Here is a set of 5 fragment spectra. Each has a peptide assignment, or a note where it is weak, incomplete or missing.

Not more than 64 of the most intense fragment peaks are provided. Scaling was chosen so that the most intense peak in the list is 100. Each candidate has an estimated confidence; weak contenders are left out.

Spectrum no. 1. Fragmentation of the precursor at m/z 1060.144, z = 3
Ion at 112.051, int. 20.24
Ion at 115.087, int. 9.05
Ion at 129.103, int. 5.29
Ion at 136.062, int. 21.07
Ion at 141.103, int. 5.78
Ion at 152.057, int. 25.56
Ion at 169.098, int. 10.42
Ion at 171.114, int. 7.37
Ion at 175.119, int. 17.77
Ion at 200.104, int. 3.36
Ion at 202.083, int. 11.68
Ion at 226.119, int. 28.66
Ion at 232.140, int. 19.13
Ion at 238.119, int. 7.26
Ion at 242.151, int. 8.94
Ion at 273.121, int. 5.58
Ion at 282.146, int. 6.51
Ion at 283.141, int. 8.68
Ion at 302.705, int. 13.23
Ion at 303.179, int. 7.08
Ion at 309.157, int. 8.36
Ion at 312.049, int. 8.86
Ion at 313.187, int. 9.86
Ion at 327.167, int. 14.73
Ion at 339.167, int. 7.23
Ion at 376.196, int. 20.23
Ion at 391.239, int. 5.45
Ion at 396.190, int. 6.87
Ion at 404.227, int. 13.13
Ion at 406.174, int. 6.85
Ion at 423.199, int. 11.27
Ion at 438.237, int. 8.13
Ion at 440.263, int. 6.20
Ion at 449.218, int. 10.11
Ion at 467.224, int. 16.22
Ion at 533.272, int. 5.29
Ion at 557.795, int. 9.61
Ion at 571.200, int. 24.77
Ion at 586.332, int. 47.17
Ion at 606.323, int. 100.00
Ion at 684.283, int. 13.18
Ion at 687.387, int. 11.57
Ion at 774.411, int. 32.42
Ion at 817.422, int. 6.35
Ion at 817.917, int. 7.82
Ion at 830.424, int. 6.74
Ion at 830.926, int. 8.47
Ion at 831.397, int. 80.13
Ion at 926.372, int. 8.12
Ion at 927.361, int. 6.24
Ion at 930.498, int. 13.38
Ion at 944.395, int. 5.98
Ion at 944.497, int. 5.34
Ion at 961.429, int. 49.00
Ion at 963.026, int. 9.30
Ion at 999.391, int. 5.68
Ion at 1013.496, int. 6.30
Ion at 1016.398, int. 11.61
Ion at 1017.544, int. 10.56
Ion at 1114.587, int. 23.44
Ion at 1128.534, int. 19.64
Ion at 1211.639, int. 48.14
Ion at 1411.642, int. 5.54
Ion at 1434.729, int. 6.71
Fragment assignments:
175.12 y1
232.14 y2
376.20 y4
586.33 y6
687.39 y7
774.41 y8
930.50 y10
1017.54 y11
1114.59 y12
557.80 y12(2+)
1211.64 y13
606.32 y13(2+)
202.08 b2
200.10 int(GAA)
273.12 int(TNG)
282.15 int(PPS)
283.14 int(PAN)
309.16 int(PQT-H2O)
327.17 int(PQT)
339.17 int(PPSG)
438.24 int(PPSGV)
Leading candidate: SNTNGSSN[+0.9840]GAAPANGT[+79.9663]PQTSAPPSGVSTPIGSGR with an M+1 precursor - 20%; alternatively SNTN[+0.9840]GSSNGAAPANGT[+79.9663]PQTSAPPSGVSTPIGSGR with an M+1 precursor - 20%; alternatively SNTNGSSNGAAPAN[+0.9840]GT[+79.9663]PQTSAPPSGVSTPIGSGR with an M+1 precursor - 15%; alternatively SNT[+79.9663]NGSSNGAAPANGTPQTSAPPSGVSTPIGSGR with an M+2 precursor - 10%; alternatively other - 35%

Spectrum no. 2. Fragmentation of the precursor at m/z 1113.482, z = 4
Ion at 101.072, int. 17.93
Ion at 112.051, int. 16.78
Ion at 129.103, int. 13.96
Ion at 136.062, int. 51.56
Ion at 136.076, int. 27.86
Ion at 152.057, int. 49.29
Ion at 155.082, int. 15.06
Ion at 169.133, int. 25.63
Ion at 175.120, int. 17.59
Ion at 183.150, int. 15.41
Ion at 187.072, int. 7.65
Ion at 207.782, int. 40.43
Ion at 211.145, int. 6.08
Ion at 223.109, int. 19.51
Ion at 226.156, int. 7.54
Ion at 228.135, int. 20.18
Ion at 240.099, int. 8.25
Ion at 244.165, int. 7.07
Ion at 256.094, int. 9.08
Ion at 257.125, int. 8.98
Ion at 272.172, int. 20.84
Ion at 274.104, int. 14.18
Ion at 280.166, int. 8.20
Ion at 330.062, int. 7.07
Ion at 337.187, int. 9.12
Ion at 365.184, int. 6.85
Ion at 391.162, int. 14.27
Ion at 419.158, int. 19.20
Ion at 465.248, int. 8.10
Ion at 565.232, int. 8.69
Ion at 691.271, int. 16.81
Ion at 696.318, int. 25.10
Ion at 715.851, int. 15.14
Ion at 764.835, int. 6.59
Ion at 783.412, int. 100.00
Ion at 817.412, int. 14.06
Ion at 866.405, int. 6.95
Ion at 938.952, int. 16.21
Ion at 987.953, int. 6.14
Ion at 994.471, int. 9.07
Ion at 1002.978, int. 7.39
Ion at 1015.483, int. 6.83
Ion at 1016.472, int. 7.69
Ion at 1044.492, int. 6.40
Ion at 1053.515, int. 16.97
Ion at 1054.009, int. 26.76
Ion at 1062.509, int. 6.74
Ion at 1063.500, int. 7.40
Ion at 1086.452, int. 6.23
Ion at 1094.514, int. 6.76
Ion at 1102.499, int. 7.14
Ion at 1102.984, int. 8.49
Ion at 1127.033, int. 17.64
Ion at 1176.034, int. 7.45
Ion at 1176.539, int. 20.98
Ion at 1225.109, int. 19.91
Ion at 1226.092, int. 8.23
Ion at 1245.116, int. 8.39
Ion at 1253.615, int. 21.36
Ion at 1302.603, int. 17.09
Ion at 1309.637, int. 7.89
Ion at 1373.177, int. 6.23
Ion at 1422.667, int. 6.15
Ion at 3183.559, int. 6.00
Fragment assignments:
175.12 y1
272.17 y2
783.41 y7
866.41 y16(2+)
987.95 y18(2+)
1102.50 y20(2+)
1176.03 y21(2+)
1302.60 y24(2+)
187.07 b2
274.10 b3
565.23 b5
817.41 y16-H3PO4(2+)
938.95 y18-H3PO4(2+)
1002.98 y19-H3PO4(2+)
1053.52 y20-H3PO4(2+)
1127.03 y21-H3PO4(2+)
1225.11 y23-H3PO4(2+)
1253.62 y24-H3PO4(2+)
256.09 b3-H2O
419.16 b4-H2O
691.27 b7-H3PO4
155.08 int(GP)
183.15 int(PI-CO)
211.15 int(PI)
228.14 int(VQ)
257.13 int(QQ)
101.07 Imm-Q
136.08 Imm-Y
1054.01 y20-H3PO4(2+) isotope
Leading candidate: ADSYQGS[+79.9663]PTQS[+79.9663]PIVQQGPVFTQNES[+79.9663]SGSVGRHTPTQNAPR - 50%; alternatively ADSYQGS[+79.9663]PT[+79.9663]QSPIVQQGPVFTQNESSGSVGRHT[+79.9663]PTQNAPR - 15%; alternatively ADSYQGS[+79.9663]PT[+79.9663]QSPIVQQGPVFTQNESSGS[+79.9663]VGRHTPTQNAPR - 5%; alternatively ADSYQGS[+79.9663]PT[+79.9663]QSPIVQQGPVFTQNESS[+79.9663]GSVGRHTPTQNAPR - 5%; alternatively other - 25%
Localization is not certain.

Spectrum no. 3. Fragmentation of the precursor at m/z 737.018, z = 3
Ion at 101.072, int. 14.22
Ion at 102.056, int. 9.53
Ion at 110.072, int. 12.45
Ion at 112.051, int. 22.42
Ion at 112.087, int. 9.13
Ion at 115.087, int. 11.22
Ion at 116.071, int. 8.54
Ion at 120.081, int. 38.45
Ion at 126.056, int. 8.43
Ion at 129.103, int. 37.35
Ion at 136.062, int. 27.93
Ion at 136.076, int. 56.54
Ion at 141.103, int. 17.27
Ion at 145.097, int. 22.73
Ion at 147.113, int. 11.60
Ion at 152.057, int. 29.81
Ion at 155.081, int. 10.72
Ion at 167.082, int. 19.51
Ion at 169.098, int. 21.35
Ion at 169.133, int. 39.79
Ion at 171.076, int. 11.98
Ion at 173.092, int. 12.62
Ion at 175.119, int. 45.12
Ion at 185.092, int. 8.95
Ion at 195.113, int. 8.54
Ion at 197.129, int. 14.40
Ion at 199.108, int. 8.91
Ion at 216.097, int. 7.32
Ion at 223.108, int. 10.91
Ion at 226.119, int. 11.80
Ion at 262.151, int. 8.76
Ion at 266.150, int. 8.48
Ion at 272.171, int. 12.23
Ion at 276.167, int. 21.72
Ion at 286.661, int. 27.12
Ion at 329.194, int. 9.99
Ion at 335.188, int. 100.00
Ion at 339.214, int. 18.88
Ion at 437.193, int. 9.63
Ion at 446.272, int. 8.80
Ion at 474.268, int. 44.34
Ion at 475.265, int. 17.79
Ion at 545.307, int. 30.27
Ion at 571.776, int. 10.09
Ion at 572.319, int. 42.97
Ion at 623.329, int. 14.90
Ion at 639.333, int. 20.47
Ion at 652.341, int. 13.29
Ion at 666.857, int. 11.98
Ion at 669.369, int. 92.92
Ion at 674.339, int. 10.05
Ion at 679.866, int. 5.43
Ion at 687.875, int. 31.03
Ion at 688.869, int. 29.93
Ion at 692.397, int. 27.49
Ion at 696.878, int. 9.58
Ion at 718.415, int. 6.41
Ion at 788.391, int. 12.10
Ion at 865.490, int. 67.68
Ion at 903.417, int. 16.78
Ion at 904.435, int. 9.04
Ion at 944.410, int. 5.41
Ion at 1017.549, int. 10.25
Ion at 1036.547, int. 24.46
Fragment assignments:
175.12 y1
262.15 y2
475.27 y5
572.32 y6
286.66 y6(2+)
669.37 y7
335.19 y7(2+)
865.49 y9
652.34 y7-NH3
1036.55 y11-NH3
944.41 b10-H3PO4
266.15 int(PAP)
101.07 Imm-Q
112.09 Imm-R-NH3
136.08 Imm-Y
Leading candidate: YS[+79.9663]PAPSSGSQLSTPVPPAAASR with an M+1 precursor - 25%; alternatively YSPAPSSGSQLS[+79.9663]TPVPPAAASR with an M+1 precursor - 25%; alternatively YSPAPSSGSQLST[+79.9663]PVPPAAASR with an M+1 precursor - 20%; alternatively YSPAPS[+79.9663]SGSQLSTPVPPAAASR with an M+1 precursor - 10%; alternatively other - 20%
Localization is not certain.

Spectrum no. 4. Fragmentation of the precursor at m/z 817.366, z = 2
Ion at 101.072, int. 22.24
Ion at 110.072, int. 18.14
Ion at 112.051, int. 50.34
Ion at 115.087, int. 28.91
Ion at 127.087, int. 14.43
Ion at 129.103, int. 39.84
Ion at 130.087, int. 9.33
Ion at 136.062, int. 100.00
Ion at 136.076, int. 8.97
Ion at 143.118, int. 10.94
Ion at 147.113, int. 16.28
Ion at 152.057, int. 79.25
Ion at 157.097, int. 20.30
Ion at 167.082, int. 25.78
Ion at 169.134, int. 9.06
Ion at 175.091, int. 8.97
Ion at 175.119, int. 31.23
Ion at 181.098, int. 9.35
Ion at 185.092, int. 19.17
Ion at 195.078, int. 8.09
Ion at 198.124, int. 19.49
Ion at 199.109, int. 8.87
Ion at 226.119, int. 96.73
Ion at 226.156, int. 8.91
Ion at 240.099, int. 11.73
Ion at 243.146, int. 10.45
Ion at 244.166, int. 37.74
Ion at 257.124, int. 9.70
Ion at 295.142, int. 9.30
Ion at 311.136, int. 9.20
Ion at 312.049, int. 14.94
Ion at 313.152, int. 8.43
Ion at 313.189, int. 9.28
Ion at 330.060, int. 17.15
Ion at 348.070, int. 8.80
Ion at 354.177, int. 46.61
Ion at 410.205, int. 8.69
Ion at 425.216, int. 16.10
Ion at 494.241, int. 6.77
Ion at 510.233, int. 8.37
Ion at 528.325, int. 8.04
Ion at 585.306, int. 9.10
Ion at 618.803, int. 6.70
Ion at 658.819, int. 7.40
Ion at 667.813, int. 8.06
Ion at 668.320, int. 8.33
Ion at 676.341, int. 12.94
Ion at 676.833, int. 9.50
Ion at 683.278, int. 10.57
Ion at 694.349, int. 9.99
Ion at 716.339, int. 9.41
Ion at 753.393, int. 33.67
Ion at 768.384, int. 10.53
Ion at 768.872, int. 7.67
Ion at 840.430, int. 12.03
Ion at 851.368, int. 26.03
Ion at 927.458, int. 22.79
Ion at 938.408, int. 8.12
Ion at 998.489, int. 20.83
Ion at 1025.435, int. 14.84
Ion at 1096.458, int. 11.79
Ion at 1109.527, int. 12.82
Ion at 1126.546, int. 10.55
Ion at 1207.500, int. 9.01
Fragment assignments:
147.11 y1
244.17 y2
683.28 y6
851.37 y8
938.41 y9
1025.44 y10
185.09 b2
410.21 b4
129.10 y1-H2O
130.09 y1-NH3
226.16 y2-H2O
313.19 y3-H3PO4
585.31 y6-H3PO4
753.39 y8-H3PO4
840.43 y9-H3PO4
927.46 y10-H3PO4
998.49 y11-H3PO4
1126.55 y12-H3PO4
1207.50 y12-NH3
676.34 y14-H3PO4(2+)
167.08 b2-H2O
157.10 a2
768.38 prec-H3PO4(2+)
226.12 int(PAG)
295.14 int(SPQ-H2O)
313.15 int(SPQ)
354.18 int(PQQ)
425.22 int(PQQA)
101.07 Imm-Q
Leading candidate: PSPQQASSPAGSQS[+79.9663]PK - 95%

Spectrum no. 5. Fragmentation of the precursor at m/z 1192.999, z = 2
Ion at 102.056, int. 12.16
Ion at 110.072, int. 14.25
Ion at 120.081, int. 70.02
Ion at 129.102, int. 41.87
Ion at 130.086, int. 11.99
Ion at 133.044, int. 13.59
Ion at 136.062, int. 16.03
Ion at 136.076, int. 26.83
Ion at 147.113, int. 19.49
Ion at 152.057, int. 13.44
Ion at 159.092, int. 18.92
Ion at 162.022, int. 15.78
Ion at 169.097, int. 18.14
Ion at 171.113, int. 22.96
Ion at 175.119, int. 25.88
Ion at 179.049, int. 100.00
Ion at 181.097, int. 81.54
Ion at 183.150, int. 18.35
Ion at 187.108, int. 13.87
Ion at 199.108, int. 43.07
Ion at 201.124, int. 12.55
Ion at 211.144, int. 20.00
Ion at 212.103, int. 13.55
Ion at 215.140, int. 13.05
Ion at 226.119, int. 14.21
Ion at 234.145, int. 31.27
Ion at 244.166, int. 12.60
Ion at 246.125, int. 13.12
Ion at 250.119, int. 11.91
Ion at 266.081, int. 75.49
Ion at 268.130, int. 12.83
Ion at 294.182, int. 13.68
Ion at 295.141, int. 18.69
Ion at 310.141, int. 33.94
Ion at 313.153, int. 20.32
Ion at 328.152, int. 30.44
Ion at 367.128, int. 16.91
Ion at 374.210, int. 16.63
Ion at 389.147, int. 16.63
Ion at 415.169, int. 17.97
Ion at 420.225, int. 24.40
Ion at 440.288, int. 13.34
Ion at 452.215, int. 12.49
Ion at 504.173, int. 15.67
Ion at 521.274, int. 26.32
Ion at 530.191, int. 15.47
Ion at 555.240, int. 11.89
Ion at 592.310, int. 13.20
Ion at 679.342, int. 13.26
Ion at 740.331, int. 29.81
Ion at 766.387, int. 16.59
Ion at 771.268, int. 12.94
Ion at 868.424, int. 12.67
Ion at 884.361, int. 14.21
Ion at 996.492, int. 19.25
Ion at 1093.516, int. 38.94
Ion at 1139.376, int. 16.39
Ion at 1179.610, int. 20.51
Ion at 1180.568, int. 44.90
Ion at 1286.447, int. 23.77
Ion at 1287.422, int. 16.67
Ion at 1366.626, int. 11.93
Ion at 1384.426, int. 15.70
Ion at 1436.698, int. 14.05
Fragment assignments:
147.11 y1
234.15 y2
420.23 y3
521.27 y4
592.31 y5
679.34 y6
1093.52 y10
1366.63 y12
129.10 y1-H2O
130.09 y1-NH3
310.14 int(PTE-H2O)
328.15 int(PTE)
102.06 Imm-E
120.08 Imm-F
159.09 Imm-W
Leading candidate: TSFDDGNS[+79.9663]LWSPTESSATWSK with an M+2 precursor - 70%; alternatively TS[+79.9663]FDDGNSLWSPTESSATWSK with an M+2 precursor - 20%; alternatively T[+79.9663]SFDDGNSLWSPTESSATWSK with an M+2 precursor - 10%
Localization is not certain.

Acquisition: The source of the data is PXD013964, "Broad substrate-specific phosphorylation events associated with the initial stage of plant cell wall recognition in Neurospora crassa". Derived from Neurospora crassa. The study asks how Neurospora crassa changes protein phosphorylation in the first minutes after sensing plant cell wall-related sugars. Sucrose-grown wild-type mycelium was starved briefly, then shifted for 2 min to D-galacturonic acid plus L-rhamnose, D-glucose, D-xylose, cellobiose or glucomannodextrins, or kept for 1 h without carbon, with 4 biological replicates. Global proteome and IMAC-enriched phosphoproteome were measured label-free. Digestion protease: trypsin. The spectra were recorded on Q Exactive.